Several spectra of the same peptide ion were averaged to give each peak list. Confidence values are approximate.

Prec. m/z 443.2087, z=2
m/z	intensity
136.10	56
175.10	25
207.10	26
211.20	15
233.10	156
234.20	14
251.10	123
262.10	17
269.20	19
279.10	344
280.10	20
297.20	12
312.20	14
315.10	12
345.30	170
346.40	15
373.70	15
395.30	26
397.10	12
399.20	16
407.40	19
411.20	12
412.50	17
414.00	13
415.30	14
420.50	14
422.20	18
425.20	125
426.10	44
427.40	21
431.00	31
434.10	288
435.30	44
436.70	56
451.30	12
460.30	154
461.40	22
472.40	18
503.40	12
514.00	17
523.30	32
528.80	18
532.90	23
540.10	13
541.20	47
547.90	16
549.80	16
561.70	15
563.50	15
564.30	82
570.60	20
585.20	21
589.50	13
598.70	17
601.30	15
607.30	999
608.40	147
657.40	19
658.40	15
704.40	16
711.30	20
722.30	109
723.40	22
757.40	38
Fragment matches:
- y1 +R, 175.10
- y3 +GL, 345.30
- y4 +D, 460.30
- y5 +F, 607.30
- y6 +D, 722.30
- b2 +YD, 279.10
- b4 +FD, 541.20
- b4-H2O, 523.30
- a2, 251.10
- prec-H2O^2, 434.10
- y4 iso1, 461.40
- y5 iso1, 608.40
- y6 iso1, 723.40
Best match: YDFDGLR - 99%
Modifications: none
Matched intensity: 65%
Bond coverage: 5 of 6
Species: Schizosaccharomyces pombe
Residues the ladder does not order: G5-L6

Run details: Sample: Schizosaccharomyces pombe. Tandem mass spectra were obtained by CID. Low-resolution MS/MS; allow 0.5 m/z on fragment masses.